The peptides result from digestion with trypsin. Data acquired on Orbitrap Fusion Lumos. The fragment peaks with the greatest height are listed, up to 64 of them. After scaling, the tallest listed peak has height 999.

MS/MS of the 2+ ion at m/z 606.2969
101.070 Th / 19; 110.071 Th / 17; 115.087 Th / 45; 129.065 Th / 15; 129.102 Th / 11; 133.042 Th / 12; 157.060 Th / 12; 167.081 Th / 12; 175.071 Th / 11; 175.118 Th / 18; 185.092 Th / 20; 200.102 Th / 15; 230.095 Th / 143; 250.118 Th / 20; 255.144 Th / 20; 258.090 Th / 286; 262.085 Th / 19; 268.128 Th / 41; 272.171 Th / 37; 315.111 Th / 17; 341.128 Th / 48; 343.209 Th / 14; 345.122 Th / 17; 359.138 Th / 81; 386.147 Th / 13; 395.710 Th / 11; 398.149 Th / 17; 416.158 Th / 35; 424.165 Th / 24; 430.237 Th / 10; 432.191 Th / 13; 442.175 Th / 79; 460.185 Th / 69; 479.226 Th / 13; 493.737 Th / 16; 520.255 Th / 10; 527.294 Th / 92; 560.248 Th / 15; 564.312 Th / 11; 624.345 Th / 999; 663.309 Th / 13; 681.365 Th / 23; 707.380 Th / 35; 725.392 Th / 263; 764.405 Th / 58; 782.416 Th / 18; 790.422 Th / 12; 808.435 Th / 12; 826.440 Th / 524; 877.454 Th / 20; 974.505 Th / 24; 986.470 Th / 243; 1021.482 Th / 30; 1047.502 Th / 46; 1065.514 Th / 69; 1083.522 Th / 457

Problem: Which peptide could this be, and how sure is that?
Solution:
  GAPC(cam)TTPPSAPR (prob. 0.99)

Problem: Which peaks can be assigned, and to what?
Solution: 101.070 -> a(2) | 129.065 -> b(2) | 133.042 -> Imm-C(cam) | 167.081 -> int PS-H2O | 175.118 -> y(1) | 185.092 -> int PS | 230.095 -> int PC(cam)-CO | 255.144 -> y(2)-NH3 | 258.090 -> int PC(cam) | 262.085 -> int C(cam)T | 272.171 -> y(2) | 341.128 -> int PC(cam)T-H2O | 343.209 -> y(3) | 359.138 -> int PC(cam)T | 386.147 -> b(4) | 430.237 -> y(4) | 460.185 -> int PC(cam)TT | 493.737 -> y(9)++ | 527.294 -> y(5) | 624.345 -> y(6) | 707.380 -> y(7)-H2O | 725.392 -> y(7) | 808.435 -> y(8)-H2O | 826.440 -> y(8) | 986.470 -> y(9) | 1065.514 -> y(10)-H2O | 1083.522 -> y(10)

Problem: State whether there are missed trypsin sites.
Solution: No missed cleavages.

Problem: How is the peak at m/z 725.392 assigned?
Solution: The annotation at m/z 725.392 is y(7), which stands for the last 7 residues (TPPSAPR), charge 1+.

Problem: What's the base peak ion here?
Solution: What appears at m/z 624.345 is y(6), namely the last 6 residues (PPSAPR), charge 1+.